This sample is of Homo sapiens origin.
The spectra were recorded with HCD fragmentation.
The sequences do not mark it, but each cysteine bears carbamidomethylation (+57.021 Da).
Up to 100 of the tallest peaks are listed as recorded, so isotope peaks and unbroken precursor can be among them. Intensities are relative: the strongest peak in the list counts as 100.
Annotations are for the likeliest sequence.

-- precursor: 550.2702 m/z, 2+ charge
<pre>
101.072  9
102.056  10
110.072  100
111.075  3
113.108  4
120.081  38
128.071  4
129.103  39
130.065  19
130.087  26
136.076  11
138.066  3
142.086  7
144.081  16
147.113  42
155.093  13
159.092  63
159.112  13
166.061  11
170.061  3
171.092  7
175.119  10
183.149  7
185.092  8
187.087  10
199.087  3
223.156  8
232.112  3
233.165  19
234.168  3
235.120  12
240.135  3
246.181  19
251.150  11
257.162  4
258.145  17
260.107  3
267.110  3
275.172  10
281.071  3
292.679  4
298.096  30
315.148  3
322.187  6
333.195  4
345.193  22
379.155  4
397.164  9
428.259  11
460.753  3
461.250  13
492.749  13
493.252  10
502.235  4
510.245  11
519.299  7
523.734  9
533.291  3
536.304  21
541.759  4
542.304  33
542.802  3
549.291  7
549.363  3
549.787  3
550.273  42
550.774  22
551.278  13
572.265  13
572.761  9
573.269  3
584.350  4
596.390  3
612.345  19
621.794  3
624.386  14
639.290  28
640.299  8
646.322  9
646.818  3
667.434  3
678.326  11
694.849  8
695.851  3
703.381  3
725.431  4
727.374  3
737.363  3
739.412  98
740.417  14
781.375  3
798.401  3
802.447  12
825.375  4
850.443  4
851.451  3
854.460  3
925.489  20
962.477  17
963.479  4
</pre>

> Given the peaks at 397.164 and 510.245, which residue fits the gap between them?
The match is leucine or isoleucine (L/I): gap 113.081, residue mass 113.084.

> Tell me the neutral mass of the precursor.
It is 1098.526 Da, since (m/z − 1.00728) × 2 gives that value.

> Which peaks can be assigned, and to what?
147.113  y1+
275.172  y2+
461.250  y3+
703.381  y5+
802.447  y6+
962.477  y7+
298.096  b2+
397.164  b3+
510.245  b4+
639.290  b5+
825.375  b6+
129.103  y1-H2O+
130.087  y1-NH3+
257.162  y2-H2O+
258.145  y2-NH3+
379.155  b3-H2O+
541.759  precursor-NH3++
550.273  precursor++
502.235  internal CVLE
101.072  imm(Q)
102.056  imm(E)
110.072  imm(H)
159.092  imm(W)
111.075  imm(H) 13C
550.774  precursor++ 13C
551.278  precursor++ 13C2
640.299  b5+ 13C
963.479  y7+ 13C

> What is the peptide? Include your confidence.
{"HCVLEWQK": "confident, 99%"}

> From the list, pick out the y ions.
y1, y2, y3, y5, y6 and y7.

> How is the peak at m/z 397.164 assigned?
At m/z 397.164 the ion is b3+, which denotes the first 3 residues (HCV), charge 1+.

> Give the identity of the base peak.
For m/z 110.072, the assignment is imm(H): the immonium ion of histidine.